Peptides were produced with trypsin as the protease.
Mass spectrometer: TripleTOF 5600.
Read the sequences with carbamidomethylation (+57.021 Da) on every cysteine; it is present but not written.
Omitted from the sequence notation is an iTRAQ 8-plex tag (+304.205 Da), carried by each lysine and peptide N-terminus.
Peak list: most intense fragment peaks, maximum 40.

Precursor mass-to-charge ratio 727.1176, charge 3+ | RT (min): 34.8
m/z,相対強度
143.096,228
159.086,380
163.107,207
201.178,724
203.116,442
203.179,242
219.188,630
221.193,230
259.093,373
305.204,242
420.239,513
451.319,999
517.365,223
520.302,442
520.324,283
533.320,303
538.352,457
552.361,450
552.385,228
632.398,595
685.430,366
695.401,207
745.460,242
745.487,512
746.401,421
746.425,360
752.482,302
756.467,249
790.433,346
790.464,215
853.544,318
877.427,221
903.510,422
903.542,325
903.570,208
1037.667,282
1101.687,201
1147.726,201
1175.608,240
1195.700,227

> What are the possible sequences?
DIVLGPNVTITSLTK
Confidence: 0.99

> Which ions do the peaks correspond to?
451.319 = y1 | 632.398 = b3 | 420.239 = b1 | 745.487 = b4 | 552.361 = y2 | 853.544 = y5 | 533.320 = b2 | 752.482 = y4 | 1195.700 = b9-18

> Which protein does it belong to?
Allene oxide synthase (Ahy_A10g046823, A0A445B0S3), residues 465 to 479; number of other genes with the same peptide: 1.

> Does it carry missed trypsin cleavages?
Missed sites: 0.

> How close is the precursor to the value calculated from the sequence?
The calculated value is m/z 727.1101, and the resulting error is +10.3 ppm.